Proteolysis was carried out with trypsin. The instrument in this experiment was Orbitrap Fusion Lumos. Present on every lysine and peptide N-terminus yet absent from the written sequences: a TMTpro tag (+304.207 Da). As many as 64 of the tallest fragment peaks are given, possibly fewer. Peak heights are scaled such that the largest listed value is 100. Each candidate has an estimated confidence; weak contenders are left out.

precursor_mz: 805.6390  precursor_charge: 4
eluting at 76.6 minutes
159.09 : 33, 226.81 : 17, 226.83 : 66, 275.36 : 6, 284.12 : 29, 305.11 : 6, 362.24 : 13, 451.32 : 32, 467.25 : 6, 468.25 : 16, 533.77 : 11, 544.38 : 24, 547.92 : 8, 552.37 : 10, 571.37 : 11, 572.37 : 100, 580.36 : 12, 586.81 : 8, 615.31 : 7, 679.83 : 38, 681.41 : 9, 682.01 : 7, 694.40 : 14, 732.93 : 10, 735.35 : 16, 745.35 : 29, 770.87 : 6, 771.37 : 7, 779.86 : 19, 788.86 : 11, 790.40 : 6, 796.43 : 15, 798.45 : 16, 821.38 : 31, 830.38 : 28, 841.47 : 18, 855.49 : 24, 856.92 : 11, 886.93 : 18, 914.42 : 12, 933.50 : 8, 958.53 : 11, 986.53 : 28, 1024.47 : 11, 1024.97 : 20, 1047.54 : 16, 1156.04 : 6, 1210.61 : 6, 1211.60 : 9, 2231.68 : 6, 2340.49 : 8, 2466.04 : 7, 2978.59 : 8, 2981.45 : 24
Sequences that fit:
1. GPIPEGMWGYDATAMQYNHDETK (99%)
PTMs: only the fixed ones
Mass error: -0.9 ppm
Explained intensity: 52%
Order not fixed by the main ion series: P2-I3, P4-G6, G9-Y10, A12-T13, M15-Q16
Peak identities:
b3 572.37
W immonium 159.09
y1 451.32
internal-PEG 284.12
y16^3+ 745.35
b7 986.53
b6 855.49
a3 544.38
y15^2+ isotope 1024.97
y6 1047.54
y9^2+ 735.35
y4 796.43
b1 362.24
y13^2+ 914.42
y15^2+ 1024.47
y12^2+ 856.92
a7 958.53
y2 552.37
y7 isotope 1211.60
y3 681.41
y5 933.50
y10^2+ isotope 771.37
y5^2+ 467.25
y7 1210.61
y10^2+ 770.87